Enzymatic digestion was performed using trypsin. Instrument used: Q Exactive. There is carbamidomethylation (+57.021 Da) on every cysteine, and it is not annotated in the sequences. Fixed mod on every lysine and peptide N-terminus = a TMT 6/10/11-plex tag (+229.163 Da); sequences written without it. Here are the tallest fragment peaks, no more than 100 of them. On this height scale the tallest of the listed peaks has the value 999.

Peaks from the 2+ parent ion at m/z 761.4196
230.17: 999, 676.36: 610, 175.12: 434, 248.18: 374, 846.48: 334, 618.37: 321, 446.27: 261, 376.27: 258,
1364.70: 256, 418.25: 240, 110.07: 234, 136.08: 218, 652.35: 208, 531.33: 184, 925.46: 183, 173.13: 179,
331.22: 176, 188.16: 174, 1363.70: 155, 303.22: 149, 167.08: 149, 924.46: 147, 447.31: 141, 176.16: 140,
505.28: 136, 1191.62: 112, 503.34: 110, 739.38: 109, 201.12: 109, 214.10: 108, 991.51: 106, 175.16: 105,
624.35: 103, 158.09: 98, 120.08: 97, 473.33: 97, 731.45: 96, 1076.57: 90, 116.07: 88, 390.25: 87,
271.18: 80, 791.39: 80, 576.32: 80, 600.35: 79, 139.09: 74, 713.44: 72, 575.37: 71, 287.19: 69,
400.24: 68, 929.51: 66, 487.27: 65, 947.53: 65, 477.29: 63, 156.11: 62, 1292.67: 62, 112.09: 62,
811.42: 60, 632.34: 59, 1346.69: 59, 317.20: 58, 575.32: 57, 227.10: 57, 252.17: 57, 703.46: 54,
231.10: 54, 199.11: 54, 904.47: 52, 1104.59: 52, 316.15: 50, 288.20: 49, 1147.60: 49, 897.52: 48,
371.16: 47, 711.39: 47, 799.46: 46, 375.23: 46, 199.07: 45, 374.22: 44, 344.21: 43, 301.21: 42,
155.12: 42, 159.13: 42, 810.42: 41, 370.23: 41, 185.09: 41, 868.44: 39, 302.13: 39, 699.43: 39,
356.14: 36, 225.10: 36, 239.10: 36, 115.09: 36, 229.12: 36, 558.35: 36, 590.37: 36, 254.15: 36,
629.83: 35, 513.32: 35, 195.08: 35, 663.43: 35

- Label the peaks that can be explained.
  175.12 is y1 | 288.20 is y2 | 375.23 is y3 | 446.27 is y4 | 575.32 is y5 | 676.36 is y6 | 791.39 is y7 | 904.47 is y8 | 991.51 is y9 | 1104.59 is y10 | 1191.62 is y11 | 331.22 is b1 | 418.25 is b2 | 531.33 is b3 | 618.37 is b4 | 731.45 is b5 | 846.48 is b6 | 947.53 is b7 | 1076.57 is b8 | 1147.60 is b9 | 158.09 is y1-NH3 | 271.18 is y2-NH3 | 400.24 is b2-H2O | 513.32 is b3-H2O | 600.35 is b4-H2O | 713.44 is b5-H2O | 929.51 is b7-H2O | 303.22 is a1 | 390.25 is a2 | 503.34 is a3 | 590.37 is a4 | 703.46 is a5 | 302.13 is TEA internal | 316.15 is SID internal | 112.09 is imm(R-NH3) | 230.17 is cleaved tag

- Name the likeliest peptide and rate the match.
  TSISIDTEASIR - very high

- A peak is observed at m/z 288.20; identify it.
  m/z 288.20 is assigned as y2, that is, the last 2 residues (IR), charge 1+.

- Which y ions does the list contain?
  y1, y2, y3, y4, y5, y6, y7, y8, y9, y10 and y11.